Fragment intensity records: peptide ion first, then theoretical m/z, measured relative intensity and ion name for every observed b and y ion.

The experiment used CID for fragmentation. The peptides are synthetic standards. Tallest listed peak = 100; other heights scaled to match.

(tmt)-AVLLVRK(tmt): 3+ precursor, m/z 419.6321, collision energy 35
188.642|10 [y1 2+],266.692|5 [y2 2+],301.207|14 [b1],316.226|10 [y3 2+]
372.768|5 [y4 2+],376.276|90 [y1],400.276|43 [b2],429.310|10 [y5 2+]
441.310|43 [b6 2+],478.845|38 [y6 2+],513.360|100 [b3],626.444|86 [b4]
725.512|14 [b5]

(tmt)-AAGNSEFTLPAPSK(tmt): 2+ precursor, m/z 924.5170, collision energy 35
301.207|4 [b1],372.244|3 [b2],376.276|14 [y1],429.266|3 [b3]
463.308|2 [y2],543.309|9 [b4],545.329|1 [y8 2+],560.361|56 [y3]
630.341|5 [b5],631.398|7 [y4],710.388|8 [y11 2+],728.450|100 [y5]
759.383|20 [b6],841.534|17 [y6],906.452|19 [b7],942.582|8 [y7]
1007.500|31 [b8],1089.651|11 [y8],1120.584|50 [b9],1217.636|2 [b10]
1218.693|4 [y9],1288.673|20 [b11],1305.725|5 [y10],1419.768|1 [y11]
1472.758|3 [b13],1476.790|3 [y12],1547.827|4 [y13]

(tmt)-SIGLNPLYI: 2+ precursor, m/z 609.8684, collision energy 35
295.165|31 [y2],430.286|31 [b2],487.308|15 [b3],505.302|38 [y4]
600.392|100 [b4],714.435|46 [b5],924.572|69 [b7],1087.635|15 [b8]

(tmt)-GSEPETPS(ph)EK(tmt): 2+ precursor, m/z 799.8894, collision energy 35
287.192|4 [b1],374.224|9 [b2],376.276|34 [y1],435.712|2 [y5 2+]
500.233|2 [y6 2+],503.266|100 [b3],505.318|57 [y2],548.760|7 [y7 2+]
600.319|4 [b4],613.281|5 [y8 2+],656.797|2 [y9 2+],672.317|35 [y3]
729.362|64 [b5],769.369|41 [y4],830.409|69 [b6],870.417|9 [y5]
927.462|4 [b7],999.460|26 [y6],1094.460|3 [b8],1096.512|41 [y7]
1223.503|6 [b9],1312.587|1 [y9]

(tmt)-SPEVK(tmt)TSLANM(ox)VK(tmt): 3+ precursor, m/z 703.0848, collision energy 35
317.202|25 [b1],376.276|25 [y1],594.355|25 [b7 2+],650.897|50 [b8 2+]
686.416|25 [b9 2+],743.438|50 [b10 2+],807.460|50 [y5],816.955|25 [b11 2+]
896.026|100 [y12 2+]

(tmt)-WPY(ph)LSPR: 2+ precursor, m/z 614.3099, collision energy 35
175.119|4 [y1],272.172|24 [y2],359.204|4 [y3],406.689|3 [y6 2+]
416.250|69 [b1],472.288|4 [y4],513.302|2 [b2],715.317|2 [y5]
756.332|5 [b3],812.370|100 [y6],869.416|7 [b4],956.448|11 [b5]
1053.501|16 [b6]

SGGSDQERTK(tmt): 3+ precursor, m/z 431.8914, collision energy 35
145.061|7 [b2],202.082|2 [b3],289.114|2 [b4],317.216|4 [y3 2+]
376.276|2 [y1],381.737|7 [y4 2+],404.141|3 [b5],409.175|1 [b8 2+]
445.766|7 [y5 2+],459.699|1 [b9 2+],477.323|2 [y2],503.280|23 [y6 2+]
546.796|19 [y7 2+],575.307|100 [y8 2+],603.817|24 [y9 2+]

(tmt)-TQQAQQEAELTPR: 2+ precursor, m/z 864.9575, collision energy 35
272.172|8 [y2],331.218|21 [b1],373.219|13 [y3],459.276|26 [b2]
486.303|63 [y4],536.275|3 [y9 2+],587.335|45 [b3],615.346|5 [y5]
658.372|53 [b4],686.383|100 [y6],699.852|3 [y12 2+],786.431|79 [b5]
815.426|26 [y7],914.489|42 [b6],943.484|21 [y8],1043.532|84 [b7]
1071.543|34 [y9],1114.569|29 [b8],1142.580|53 [y10],1243.612|89 [b9]
1270.639|26 [y11],1356.696|34 [b10],1398.697|24 [y12],1457.743|24 [b11]
1554.796|13 [b12]

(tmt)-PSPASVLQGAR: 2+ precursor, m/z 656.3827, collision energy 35
246.156|1 [y2],303.178|4 [y3],327.223|1 [b1],365.714|1 [y7 2+]
401.233|2 [y8 2+],414.255|48 [b2],431.236|4 [y4],449.759|4 [y9 2+]
493.275|3 [y10 2+],511.308|2 [b3],544.320|9 [y5],582.345|18 [b4]
643.389|9 [y6],669.377|20 [b5],730.421|15 [y7],768.445|49 [b6]
801.458|18 [y8],881.529|41 [b7],898.510|100 [y9],985.543|26 [y10]
1009.588|26 [b8],1066.609|11 [b9],1137.646|26 [b10]

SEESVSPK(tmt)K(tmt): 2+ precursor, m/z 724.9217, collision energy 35
217.082|4 [b2],346.124|5 [b3],376.276|29 [y1],433.157|9 [b4]
459.313|61 [y4 2+],508.847|26 [y5 2+],532.225|3 [b5],537.287|7 [b8 2+]
552.363|69 [y6 2+],616.884|95 [y7 2+],619.257|5 [b6],681.406|33 [y8 2+]
733.534|6 [y2],830.586|82 [y3],917.618|100 [y4],1016.687|9 [y5]
1073.568|14 [b8],1103.719|7 [y6],1232.761|2 [y7]

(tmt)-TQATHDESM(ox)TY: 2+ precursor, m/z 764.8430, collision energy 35
283.129|3 [y2],430.164|6 [y3],442.227|9 [b6 2+],459.276|9 [b2]
506.749|37 [b7 2+],517.196|9 [y4],530.314|14 [b3],550.265|43 [b8 2+]
623.782|100 [b9 2+],631.361|29 [b4],646.239|9 [y5],674.306|83 [b10 2+]
768.420|6 [b5],883.447|31 [b6],898.325|9 [y7],999.372|6 [y8]
1012.490|37 [b7],1070.410|3 [y9],1099.522|14 [b8]

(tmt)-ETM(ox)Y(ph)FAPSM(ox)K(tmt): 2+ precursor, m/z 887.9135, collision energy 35
359.213|26 [b1],376.276|25 [y1],460.260|19 [b2],523.311|10 [y2]
607.296|6 [b3],610.343|4 [y3],707.396|100 [y4],708.811|30 [y9 2+]
778.433|41 [y5],850.326|14 [b4],925.501|19 [y6],997.394|22 [b5]
1068.431|93 [b6],1165.484|3 [b7],1168.531|11 [y7],1252.516|8 [b8]
1315.567|9 [y8],1399.551|6 [b9],1416.614|16 [y9]

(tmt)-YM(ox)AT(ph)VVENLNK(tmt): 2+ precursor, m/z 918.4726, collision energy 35
376.276|33 [y1],393.234|14 [b1],473.282|10 [y6 2+],490.319|19 [y2]
522.816|2 [y7 2+],540.269|12 [b2],603.403|12 [y3],611.306|13 [b3]
613.323|1 [y8 2+],648.842|3 [y9 2+],717.446|43 [y4],792.320|11 [b4]
846.488|99 [y5],891.388|30 [b5],945.557|61 [y6],990.457|21 [b6]
1044.625|100 [y7],1119.500|21 [b7],1225.639|5 [y8],1233.542|8 [b8]
1296.676|5 [y9],1346.626|12 [b9],1443.712|6 [y10],1460.669|12 [b10]